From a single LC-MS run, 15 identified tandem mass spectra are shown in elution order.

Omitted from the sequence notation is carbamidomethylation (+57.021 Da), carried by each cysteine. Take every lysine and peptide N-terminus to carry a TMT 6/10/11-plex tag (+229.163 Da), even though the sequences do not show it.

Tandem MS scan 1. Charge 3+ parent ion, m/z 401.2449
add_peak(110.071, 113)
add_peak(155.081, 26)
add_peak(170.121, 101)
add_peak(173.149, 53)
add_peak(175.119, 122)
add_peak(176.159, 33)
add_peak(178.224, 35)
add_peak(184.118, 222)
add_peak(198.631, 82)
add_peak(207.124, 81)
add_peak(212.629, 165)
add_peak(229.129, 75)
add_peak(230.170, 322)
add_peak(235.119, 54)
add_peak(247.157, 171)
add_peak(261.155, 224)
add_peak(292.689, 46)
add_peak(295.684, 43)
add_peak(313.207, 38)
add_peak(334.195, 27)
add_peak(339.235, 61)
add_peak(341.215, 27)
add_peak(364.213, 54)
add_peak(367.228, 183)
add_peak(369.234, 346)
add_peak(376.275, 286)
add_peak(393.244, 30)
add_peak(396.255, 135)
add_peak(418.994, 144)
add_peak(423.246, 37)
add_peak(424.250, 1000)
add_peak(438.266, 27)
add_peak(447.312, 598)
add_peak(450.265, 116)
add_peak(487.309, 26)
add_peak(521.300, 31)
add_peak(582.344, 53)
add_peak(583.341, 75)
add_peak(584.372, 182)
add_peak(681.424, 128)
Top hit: HGPPHAK (prob. 0.99)
Assigned peaks:
  376.275 y1
  447.312 y2
  584.372 y3
  292.689 y3++
  681.424 y4
  341.215 y4++
  367.228 b1
  184.118 b1++
  424.250 b2
  212.629 b2++
  521.300 b3
  261.155 b3++
  339.235 a1
  396.255 a2
  155.081 GP internal
  207.124 PH-CO internal
  235.119 PH internal
  110.071 imm H
  230.170 intact tag

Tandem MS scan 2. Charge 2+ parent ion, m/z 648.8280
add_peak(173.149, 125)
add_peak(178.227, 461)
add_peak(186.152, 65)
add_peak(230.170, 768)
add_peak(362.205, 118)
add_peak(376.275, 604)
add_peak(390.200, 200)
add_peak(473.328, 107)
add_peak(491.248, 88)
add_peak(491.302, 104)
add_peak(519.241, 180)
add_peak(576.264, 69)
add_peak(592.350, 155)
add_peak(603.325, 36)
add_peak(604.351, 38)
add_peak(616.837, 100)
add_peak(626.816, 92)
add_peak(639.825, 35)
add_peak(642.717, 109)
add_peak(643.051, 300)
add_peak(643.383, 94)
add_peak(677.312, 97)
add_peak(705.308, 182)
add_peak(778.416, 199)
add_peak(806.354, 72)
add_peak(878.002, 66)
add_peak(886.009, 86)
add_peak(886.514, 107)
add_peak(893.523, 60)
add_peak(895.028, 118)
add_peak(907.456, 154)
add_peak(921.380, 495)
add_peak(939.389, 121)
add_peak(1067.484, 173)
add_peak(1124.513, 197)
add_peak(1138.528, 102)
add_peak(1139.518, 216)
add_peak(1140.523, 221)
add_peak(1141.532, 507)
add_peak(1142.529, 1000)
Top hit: CEGETDK (prob. 0.99)
Assigned peaks:
  376.275 y1
  491.302 y2
  592.350 y3
  778.416 y5
  907.456 y6
  390.200 b1
  519.241 b2
  576.264 b3
  705.308 b4
  806.354 b5
  921.380 b6
  362.205 a1
  491.248 a2
  677.312 a4
  639.825 p-H2O++
  230.170 intact tag

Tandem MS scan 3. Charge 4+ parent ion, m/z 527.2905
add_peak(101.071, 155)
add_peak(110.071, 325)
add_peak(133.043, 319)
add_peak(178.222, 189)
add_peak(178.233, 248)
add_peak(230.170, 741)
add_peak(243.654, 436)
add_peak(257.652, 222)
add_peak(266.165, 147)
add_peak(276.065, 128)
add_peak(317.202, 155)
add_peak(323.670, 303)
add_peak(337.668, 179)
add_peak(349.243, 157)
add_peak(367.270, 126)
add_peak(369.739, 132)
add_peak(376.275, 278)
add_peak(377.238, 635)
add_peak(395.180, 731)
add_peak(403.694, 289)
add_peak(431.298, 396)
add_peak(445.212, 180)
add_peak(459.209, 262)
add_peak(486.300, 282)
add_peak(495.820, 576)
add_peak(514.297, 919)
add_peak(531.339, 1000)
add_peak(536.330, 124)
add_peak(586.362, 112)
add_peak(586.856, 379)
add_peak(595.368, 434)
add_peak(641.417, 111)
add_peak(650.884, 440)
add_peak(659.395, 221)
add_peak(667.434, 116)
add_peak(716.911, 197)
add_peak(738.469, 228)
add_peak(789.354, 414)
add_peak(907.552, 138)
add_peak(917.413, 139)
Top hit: FHCDQQAEQKK (prob. 0.99)
Assigned peaks:
  376.275 y1
  367.270 y2++
  431.298 y3++
  495.820 y4++
  531.339 y5++
  595.368 y6++
  659.395 y7++
  716.911 y8++
  377.238 b1
  514.297 b2
  257.652 b2++
  337.668 b3++
  789.354 b4
  395.180 b4++
  917.413 b5
  459.209 b5++
  586.362 y6-H2O++
  586.856 y6-NH3++
  650.884 y7-NH3++
  349.243 a1
  486.300 a2
  276.065 CD internal
  101.071 imm Q
  110.071 imm H
  133.043 imm C(cam)
  230.170 intact tag

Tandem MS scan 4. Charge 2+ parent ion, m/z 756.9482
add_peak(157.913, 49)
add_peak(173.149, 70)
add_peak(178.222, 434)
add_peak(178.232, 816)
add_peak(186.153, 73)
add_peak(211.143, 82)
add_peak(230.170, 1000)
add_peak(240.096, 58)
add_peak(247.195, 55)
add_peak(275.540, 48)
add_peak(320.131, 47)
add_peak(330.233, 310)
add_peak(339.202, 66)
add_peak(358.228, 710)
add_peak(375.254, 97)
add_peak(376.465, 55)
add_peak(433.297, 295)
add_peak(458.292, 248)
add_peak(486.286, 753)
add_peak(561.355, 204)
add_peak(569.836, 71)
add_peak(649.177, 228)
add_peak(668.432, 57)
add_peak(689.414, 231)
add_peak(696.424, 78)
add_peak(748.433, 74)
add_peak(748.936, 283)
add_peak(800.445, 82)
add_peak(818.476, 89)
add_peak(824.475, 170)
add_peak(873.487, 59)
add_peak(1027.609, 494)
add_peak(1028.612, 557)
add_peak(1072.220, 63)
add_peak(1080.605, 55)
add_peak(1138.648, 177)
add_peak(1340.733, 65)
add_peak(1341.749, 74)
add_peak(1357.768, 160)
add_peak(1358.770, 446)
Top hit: QQPLQQQGK (prob. 0.99)
Assigned peaks:
  433.297 y2
  561.355 y3
  689.414 y4
  1027.609 y7
  358.228 b1
  486.286 b2
  696.424 b4
  824.475 b5
  1080.605 b7
  800.445 y5-NH3
  1138.648 y8-NH3
  330.233 a1
  458.292 a2
  668.432 a4
  748.433 p-NH3++
  211.143 PL internal
  339.202 QPL internal
  230.170 intact tag
  1028.612 y7 13C

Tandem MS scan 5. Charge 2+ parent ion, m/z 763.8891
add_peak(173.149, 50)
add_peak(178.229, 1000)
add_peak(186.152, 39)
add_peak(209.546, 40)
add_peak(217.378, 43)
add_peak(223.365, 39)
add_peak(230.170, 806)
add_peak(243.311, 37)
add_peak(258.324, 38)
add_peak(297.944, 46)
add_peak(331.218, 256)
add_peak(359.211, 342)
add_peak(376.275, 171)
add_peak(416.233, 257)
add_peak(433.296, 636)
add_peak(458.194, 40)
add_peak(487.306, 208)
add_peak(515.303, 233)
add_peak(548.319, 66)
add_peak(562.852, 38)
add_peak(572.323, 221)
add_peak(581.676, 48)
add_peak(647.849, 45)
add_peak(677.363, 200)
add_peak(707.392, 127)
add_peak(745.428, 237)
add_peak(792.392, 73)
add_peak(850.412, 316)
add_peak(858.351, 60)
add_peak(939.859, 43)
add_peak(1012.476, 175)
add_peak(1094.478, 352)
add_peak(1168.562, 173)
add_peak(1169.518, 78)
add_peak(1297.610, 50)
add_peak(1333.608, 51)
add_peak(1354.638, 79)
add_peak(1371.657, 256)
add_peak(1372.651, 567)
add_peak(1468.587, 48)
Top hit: EGVGYDEDGK (prob. 0.99)
Assigned peaks:
  376.275 y1
  433.296 y2
  548.319 y3
  677.363 y4
  792.392 y5
  1012.476 y7
  1168.562 y9
  359.211 b1
  416.233 b2
  515.303 b3
  572.323 b4
  850.412 b6
  1094.478 b8
  331.218 a1
  487.306 a3
  230.170 intact tag

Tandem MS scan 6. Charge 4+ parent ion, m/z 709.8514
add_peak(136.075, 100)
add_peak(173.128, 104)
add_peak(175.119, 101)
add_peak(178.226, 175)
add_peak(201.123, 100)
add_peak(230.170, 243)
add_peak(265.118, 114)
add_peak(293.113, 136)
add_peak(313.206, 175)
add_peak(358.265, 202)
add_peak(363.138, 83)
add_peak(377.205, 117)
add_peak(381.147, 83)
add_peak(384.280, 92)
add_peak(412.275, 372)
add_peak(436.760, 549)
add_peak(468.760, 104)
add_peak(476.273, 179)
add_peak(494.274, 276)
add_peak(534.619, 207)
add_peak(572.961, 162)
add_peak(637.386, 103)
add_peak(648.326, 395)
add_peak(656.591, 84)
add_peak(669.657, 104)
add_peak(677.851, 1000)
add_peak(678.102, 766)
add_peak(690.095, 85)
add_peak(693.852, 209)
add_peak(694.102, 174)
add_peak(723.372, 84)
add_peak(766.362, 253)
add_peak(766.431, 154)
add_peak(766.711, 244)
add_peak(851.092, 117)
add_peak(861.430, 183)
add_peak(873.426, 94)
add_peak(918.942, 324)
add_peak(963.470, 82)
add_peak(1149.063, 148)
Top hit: M[Oxidation]VPQEPEDRLETDDQEM[Oxidation]KR (prob. 0.90)
Assigned peaks:
  175.119 y1
  468.760 y5++
  669.657 y14+++
  377.205 b1
  476.273 b2
  436.760 y5-CH4SO++
  412.275 b2-CH4SO
  637.386 b4-CH4SO
  766.431 b5-CH4SO
  693.852 p-CH4SO++++
  230.170 intact tag
  694.102 p-CH4SO++++ 13C

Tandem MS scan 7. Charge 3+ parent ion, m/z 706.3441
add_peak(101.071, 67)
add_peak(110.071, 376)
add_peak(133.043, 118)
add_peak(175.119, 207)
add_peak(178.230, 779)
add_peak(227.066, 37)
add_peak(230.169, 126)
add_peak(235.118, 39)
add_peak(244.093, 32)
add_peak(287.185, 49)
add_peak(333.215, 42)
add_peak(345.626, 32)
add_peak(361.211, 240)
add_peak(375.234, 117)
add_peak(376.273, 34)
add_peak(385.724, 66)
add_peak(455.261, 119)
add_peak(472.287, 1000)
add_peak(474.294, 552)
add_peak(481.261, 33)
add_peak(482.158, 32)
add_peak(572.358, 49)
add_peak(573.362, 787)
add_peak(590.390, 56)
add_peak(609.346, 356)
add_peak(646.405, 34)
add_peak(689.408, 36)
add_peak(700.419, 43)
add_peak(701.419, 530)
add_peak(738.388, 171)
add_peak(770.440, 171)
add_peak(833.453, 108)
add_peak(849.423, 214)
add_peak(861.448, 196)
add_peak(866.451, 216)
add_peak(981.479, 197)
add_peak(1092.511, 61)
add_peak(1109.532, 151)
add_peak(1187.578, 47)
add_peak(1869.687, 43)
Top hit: MLVQCM[Oxidation]QDQEHPSIR (prob. 0.99)
Assigned peaks:
  175.119 y1
  375.234 y3
  472.287 y4
  609.346 y5
  738.388 y6
  866.451 y7
  981.479 y8
  1109.532 y9
  361.211 b1
  474.294 b2
  573.362 b3
  701.419 b4
  861.448 b5
  455.261 y4-NH3
  849.423 y7-NH3
  1092.511 y9-NH3
  1187.578 b8-CH4SO
  333.215 a1
  833.453 a5
  235.118 HP internal
  244.093 QD internal
  101.071 imm Q
  110.071 imm H
  133.043 imm C(cam)
  230.169 intact tag

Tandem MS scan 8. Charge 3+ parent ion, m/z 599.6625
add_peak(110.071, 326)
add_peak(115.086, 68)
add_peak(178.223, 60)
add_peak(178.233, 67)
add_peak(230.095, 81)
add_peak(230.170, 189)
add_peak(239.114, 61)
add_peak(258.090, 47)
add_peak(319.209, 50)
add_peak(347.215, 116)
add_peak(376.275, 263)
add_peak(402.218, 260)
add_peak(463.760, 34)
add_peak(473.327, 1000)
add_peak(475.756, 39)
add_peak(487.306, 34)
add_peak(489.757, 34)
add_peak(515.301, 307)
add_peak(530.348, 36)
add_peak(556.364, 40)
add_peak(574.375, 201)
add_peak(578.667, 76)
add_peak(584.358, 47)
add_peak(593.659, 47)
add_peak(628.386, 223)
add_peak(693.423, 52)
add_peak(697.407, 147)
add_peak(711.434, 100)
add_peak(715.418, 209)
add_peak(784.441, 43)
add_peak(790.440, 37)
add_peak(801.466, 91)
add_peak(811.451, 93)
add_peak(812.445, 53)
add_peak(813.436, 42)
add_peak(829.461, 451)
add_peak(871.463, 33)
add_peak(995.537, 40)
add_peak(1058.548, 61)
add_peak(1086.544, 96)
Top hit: GDILSNPCHTPK (prob. 0.99)
Assigned peaks:
  376.275 y1
  473.327 y2
  574.375 y3
  711.434 y4
  871.463 y5
  402.218 b2
  515.301 b3
  628.386 b4
  715.418 b5
  829.461 b6
  1086.544 b8
  556.364 y3-H2O
  693.423 y4-H2O
  347.215 y4-H2O++
  475.756 y6-H2O++
  697.407 b5-H2O
  811.451 b6-H2O
  487.306 a3
  801.466 a6
  1058.548 a8
  593.659 p-H2O+++
  230.095 PC-CO internal
  239.114 HT internal
  258.090 PC internal
  110.071 imm H
  230.170 intact tag

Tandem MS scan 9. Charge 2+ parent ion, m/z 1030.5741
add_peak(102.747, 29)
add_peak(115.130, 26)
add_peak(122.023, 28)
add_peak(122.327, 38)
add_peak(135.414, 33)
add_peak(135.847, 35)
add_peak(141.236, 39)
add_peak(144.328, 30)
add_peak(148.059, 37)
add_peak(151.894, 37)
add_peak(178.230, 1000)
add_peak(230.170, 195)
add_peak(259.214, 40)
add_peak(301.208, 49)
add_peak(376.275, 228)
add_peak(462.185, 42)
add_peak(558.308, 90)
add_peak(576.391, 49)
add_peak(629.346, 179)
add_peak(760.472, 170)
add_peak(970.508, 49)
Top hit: AQEAINNSVGSPSSIK (prob. 0.90)
Assigned peaks:
  376.275 y1
  576.391 y3
  760.472 y5
  301.208 b1
  558.308 b3
  629.346 b4
  970.508 b7
  230.170 intact tag

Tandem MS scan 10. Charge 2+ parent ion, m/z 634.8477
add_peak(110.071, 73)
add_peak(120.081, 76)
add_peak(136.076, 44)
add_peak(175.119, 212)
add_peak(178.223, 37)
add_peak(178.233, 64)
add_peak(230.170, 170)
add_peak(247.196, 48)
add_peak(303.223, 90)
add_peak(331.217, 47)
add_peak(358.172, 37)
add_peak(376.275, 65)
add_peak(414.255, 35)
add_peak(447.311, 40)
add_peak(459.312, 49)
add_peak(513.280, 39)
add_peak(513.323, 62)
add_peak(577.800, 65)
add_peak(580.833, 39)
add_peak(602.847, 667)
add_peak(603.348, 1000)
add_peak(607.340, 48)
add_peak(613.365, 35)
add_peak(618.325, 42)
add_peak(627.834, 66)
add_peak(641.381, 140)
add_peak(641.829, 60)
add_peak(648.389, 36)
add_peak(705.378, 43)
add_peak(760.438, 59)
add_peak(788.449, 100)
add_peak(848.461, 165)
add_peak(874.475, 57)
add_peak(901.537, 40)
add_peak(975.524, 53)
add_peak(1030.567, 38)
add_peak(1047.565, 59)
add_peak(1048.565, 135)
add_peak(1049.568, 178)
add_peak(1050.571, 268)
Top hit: TM[Oxidation]VQFLER (prob. 0.90)
Assigned peaks:
  175.119 y1
  331.217 b1
  705.378 b4
  874.475 y7-CH4SO
  414.255 b2-CH4SO
  513.323 b3-CH4SO
  641.381 b4-CH4SO
  788.449 b5-CH4SO
  901.537 b6-CH4SO
  303.223 a1
  602.847 p-CH4SO++
  120.081 imm F
  230.170 intact tag

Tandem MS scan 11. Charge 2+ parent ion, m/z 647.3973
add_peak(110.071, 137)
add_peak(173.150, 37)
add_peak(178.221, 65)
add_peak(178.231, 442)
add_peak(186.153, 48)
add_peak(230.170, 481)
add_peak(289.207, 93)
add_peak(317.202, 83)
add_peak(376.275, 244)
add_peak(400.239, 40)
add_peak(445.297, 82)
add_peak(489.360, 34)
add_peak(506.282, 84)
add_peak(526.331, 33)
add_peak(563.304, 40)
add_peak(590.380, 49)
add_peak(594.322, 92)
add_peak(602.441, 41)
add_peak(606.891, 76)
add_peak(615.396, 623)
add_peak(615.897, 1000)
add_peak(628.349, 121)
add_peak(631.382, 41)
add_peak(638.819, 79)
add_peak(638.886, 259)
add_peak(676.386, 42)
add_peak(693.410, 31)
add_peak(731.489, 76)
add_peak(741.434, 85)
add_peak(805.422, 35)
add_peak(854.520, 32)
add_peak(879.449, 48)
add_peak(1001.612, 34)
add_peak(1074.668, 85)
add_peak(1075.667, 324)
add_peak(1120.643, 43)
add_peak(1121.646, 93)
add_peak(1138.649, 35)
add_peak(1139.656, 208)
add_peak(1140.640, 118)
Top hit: SM[Oxidation]VELIK (prob. 0.98)
Assigned peaks:
  376.275 y1
  489.360 y2
  602.441 y3
  731.489 y4
  317.202 b1
  563.304 b3
  805.422 b5
  400.239 b2-CH4SO
  628.349 b4-CH4SO
  741.434 b5-CH4SO
  854.520 b6-CH4SO
  289.207 a1
  615.396 p-CH4SO++
  638.886 p-NH3++
  230.170 intact tag

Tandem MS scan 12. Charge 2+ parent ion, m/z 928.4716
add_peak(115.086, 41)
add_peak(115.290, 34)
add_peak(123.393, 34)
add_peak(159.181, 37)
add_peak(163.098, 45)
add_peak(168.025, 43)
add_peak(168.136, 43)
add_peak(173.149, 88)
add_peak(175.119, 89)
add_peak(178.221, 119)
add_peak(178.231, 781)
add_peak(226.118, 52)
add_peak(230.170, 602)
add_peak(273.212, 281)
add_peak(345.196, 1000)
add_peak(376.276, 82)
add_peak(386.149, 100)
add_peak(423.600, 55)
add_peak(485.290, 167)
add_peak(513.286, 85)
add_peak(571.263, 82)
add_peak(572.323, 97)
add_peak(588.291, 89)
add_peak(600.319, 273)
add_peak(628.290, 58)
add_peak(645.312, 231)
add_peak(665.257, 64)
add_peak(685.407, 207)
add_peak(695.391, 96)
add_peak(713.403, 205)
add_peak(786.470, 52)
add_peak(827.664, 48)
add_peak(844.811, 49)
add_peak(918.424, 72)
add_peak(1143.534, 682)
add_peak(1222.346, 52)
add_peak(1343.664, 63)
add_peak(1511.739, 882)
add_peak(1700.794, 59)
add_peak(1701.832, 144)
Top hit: DPASLPQCLGPGCVR (prob. 0.99)
Assigned peaks:
  175.119 y1
  588.291 y5
  645.312 y6
  918.424 y8
  1143.534 y10
  1343.664 y12
  1511.739 y14
  345.196 b1
  513.286 b3
  600.319 b4
  713.403 b5
  571.263 y5-NH3
  628.290 y6-NH3
  695.391 b5-H2O
  485.290 a3
  572.323 a4
  685.407 a5
  226.118 PQ internal
  386.149 PQC internal
  230.170 intact tag

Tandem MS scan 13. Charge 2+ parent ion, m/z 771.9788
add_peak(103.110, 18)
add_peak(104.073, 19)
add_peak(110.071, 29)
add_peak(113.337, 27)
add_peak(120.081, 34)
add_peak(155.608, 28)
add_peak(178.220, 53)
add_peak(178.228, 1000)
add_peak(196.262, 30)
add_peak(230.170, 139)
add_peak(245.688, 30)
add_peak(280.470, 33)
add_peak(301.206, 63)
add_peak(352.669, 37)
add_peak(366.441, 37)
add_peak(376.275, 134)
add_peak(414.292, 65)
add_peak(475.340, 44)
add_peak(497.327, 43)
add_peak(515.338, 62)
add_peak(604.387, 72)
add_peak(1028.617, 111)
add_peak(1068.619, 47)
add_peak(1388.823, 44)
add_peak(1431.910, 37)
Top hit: ALTPLVDEVK (prob. 0.99)
Assigned peaks:
  376.275 y1
  475.340 y2
  604.387 y3
  1028.617 y7
  301.206 b1
  414.292 b2
  515.338 b3
  1068.619 b8
  497.327 b3-H2O
  230.170 intact tag

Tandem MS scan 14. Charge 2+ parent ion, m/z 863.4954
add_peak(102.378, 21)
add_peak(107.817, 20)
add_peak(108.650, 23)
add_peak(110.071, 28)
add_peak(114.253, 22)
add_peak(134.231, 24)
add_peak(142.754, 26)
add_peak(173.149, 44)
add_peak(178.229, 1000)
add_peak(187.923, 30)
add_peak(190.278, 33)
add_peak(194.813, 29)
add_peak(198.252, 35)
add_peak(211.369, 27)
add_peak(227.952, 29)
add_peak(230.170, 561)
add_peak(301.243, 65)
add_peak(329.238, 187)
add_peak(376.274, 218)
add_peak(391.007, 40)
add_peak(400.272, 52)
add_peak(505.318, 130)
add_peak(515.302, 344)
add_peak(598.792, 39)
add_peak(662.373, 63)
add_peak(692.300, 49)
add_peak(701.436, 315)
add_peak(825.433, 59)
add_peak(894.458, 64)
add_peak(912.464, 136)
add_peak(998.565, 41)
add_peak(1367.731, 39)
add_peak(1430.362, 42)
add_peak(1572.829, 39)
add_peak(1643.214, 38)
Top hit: VADFYSLPVEK (prob. 0.99)
Assigned peaks:
  376.274 y1
  505.318 y2
  701.436 y4
  329.238 b1
  400.272 b2
  515.302 b3
  662.373 b4
  825.433 b5
  912.464 b6
  894.458 b6-H2O
  301.243 a1
  230.170 intact tag

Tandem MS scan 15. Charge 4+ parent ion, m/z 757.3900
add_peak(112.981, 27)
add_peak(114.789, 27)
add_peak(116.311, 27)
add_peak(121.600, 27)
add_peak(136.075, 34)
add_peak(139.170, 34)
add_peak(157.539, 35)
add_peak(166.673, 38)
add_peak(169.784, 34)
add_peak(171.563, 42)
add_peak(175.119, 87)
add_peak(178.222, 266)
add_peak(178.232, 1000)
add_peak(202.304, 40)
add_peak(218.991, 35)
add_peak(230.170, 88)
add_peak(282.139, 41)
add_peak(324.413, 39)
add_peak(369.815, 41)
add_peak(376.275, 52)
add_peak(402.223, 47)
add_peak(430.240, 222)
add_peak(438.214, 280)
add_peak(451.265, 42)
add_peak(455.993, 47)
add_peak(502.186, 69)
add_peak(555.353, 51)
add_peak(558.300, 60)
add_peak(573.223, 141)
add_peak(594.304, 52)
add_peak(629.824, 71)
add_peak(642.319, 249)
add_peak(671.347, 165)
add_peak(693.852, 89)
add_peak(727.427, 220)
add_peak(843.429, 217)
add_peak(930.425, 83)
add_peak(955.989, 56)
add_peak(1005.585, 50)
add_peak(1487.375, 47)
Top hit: CDRVDQLAAQLADLAARGEGESPQAR (prob. 0.90)
Assigned peaks:
  175.119 y1
  558.300 y5
  930.425 y9
  671.347 y13++
  955.989 y19++
  438.214 b5++
  594.304 b8++
  629.824 b9++
  693.852 b10++
  843.429 b13++
  230.170 intact tag

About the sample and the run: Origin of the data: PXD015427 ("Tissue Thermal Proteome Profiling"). This one is from Rattus norvegicus. Cleaved with trypsin. Mass spectrometer Q Exactive, fragmentation HCD.